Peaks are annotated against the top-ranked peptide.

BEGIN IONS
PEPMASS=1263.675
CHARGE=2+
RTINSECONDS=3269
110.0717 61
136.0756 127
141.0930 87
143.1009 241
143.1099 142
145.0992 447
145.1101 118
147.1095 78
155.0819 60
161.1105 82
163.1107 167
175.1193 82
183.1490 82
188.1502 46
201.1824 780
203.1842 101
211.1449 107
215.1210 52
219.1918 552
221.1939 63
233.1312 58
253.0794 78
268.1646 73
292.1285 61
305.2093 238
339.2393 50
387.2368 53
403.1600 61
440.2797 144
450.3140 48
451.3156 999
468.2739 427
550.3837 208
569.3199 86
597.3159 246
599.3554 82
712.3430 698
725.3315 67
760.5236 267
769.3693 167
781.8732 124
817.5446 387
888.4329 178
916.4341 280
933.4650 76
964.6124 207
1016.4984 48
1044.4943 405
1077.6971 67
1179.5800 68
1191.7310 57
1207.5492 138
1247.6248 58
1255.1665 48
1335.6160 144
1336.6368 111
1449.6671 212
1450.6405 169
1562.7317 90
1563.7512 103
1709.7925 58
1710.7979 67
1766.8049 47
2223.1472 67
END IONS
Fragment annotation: 451.32 = y1; 550.38 = y2; 760.52 = y4; 817.54 = y5; 964.61 = y6; 1077.70 = y7; 1191.73 = y8; 468.27 = b1; 597.32 = b2; 712.34 = b3; 769.37 = b4; 916.43 = b5; 1044.49 = b6; 1207.55 = b7; 1335.62 = b8; 1449.67 = b9; 1562.73 = b10; 1709.79 = b11; 1766.80 = b12; 440.28 = a1; 569.32 = a2; 888.43 = a5; 1016.50 = a6; 1255.17 = precursor-NH3++; 155.08 = internal-GP; 183.15 = internal-PL-CO; 211.14 = internal-PL; 268.16 = internal-GPL; 292.13 = internal-QY; 136.08 = Y immonium; 305.21 = intact tag; 1710.80 = b11 isotope
Interpretation: [+304.2054]-YEDGFQYQNIFGPLVK[+304.2054]
How sure: confident, 99%
Modified residues: an iTRAQ 8-plex tag on the N-terminus and an iTRAQ 8-plex tag on K16
Molecular formula: C105[13C]14H176N26[15N]2O32
Explained intensity: 60%
Backbone bonds with an ion: 14 of 15
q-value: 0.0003
Protein match: DNA helicase (C7M84_016938, A0A423SLJ2)
Protein positions: 134-149

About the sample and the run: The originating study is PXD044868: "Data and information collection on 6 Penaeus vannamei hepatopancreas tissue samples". The origin of the sample is Penaeus vannamei. Hepatopancreas protein extraction, iTRAQ labelling of pooled subgroups (3 per group), LC-MS/MS on a Q Exactive HF. The sample: material: hepatopancreas; treatment: white spot syndrome virus infection; time: 12 h post infection. Enzyme: trypsin. Spectra from Q Exactive HF.